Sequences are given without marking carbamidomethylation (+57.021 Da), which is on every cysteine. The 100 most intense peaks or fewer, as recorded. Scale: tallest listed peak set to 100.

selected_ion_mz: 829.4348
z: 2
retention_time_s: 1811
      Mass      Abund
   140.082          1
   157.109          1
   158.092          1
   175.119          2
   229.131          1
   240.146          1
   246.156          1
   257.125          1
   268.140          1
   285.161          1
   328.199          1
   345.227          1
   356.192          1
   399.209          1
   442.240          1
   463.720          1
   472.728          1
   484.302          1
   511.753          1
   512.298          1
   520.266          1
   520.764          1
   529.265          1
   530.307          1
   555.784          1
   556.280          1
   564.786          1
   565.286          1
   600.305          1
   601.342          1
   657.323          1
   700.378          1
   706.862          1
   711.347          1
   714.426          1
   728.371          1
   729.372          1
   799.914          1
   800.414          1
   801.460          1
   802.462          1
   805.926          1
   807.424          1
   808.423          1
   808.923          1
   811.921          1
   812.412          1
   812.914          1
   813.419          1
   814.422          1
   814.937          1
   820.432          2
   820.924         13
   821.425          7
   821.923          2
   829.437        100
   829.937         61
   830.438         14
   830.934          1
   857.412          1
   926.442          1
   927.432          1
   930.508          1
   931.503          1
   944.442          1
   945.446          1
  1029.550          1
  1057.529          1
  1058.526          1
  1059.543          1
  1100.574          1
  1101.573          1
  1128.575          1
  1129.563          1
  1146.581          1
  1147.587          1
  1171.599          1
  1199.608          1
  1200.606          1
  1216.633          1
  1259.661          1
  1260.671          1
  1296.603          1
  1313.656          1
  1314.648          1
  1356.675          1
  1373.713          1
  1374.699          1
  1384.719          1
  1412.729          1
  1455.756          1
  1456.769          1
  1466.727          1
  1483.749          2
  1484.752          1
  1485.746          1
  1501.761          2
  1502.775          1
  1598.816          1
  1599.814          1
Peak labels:
mz,ion
175.119,y1 +R
246.156,y2 +A
345.227,y3 +V
530.307,y5 +AN
601.342,y6 +A
714.426,y7 +L
801.460,y8 +S
930.508,y9 +E
1059.543,y10 +E
1146.581,y11 +S
1259.661,y12 +L
1373.713,y13 +N
1501.761,y14 +Q
399.209,b3 +RQN
512.298,b4 +L
728.371,b6 +SE
857.412,b7 +E
944.442,b8 +S
472.728,b8 2+
1057.529,b9 +L
529.265,b9 2+
1128.575,b10 +A
564.786,b10 2+
1199.608,b11 +A
600.305,b11 2+
1313.656,b12 +N
657.323,b12 2+
1412.729,b13 +V
706.862,b13 2+
1483.749,b14 +A
157.109,y1-H2O
158.092,y1-NH3
229.131,y2-NH3
328.199,y3-NH3
442.240,y4-NH3
1129.563,y11-NH3
1356.675,y13-NH3
268.140,b2-NH3
711.347,b6-NH3
926.442,b8-H2O
927.432,b8-NH3
463.720,b8-H2O 2+
520.266,b9-H2O 2+
555.784,b10-H2O 2+
556.280,b10-NH3 2+
1296.603,b12-NH3
1466.727,b14-NH3
484.302,a4
700.378,a6
1100.574,a10
1384.719,a13
1455.756,a14
820.432,precursor-H2O 2+
820.924,precursor-NH3 2+
829.437,precursor 2+
257.125,int. AAN
356.192,int. QNL
520.764,b9-H2O 2+ 13C
565.286,b10 2+ 13C
729.372,b6 13C
802.462,y8 13C
821.425,precursor-NH3 2+ 13C
821.923,precursor-NH3 2+ 13C2
829.937,precursor 2+ 13C
830.438,precursor 2+ 13C2
830.934,precursor 2+ 13C3
931.503,y9 13C
945.446,b8 13C
1058.526,b9 13C
1101.573,a10 13C
1147.587,y11 13C
1200.606,b11 13C
1260.671,y12 13C
1314.648,b12 13C
1456.769,a14 13C
1484.752,b14 13C
1485.746,b14 13C2
1502.775,y14 13C
Suggested sequence: RQNLSEESLAANVAR
Match probability: 99%
Formula: C67H116N24O25
Bonds covered: 14 of 14
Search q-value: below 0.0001
Protein: 60S ribosomal protein L13 (FUG_LOCUS832, A0A2H3FQL3)
Location: 101-115
Species: Gibberella zeae
Precursor neutral mass: 1656.855 Da

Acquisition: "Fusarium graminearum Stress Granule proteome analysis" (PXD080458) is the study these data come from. Source species: Fusarium graminearum. Sample conditions: extract: stress granule-enriched fraction. Digestion: trypsin. Source instrument: Q Exactive.